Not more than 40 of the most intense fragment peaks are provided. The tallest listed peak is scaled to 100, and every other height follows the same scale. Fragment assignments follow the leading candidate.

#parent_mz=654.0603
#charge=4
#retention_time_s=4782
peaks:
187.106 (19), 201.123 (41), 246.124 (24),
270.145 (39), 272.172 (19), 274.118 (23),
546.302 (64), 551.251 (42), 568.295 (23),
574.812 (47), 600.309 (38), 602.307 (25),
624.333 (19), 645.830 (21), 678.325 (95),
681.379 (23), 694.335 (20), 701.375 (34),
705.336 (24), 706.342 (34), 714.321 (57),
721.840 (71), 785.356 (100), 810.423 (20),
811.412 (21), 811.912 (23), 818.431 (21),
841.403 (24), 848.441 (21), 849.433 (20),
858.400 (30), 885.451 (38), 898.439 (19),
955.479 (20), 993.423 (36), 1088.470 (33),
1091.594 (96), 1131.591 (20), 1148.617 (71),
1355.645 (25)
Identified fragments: 705.336 [y(7)], 818.431 [y(8) +L], 955.479 [y(9) +H], 721.840 [y(14)++], 858.400 [y(16)++ +SW], 551.251 [b(6)], 714.321 [b(7) +Y], 785.356 [b(8) +A], 898.439 [b(9) +I], 1355.645 [b(13)], 678.325 [b(13)++]
Sequence: AHDGGIYAISWSPDSTHLLS(fo)ASGDK (0.20); alternatively AHDGGIYAISWSPDSTHLLSAS(fo)GDK (0.20)
These differ only in where the modification sits.

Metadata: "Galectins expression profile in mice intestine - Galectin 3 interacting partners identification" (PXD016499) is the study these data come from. In terms of species, the sample is from Mus musculus. Experimental condition: strain: C57BL/6; material: jejunum enterocytes. Enzyme: trypsin. Fragmentation was done with HCD.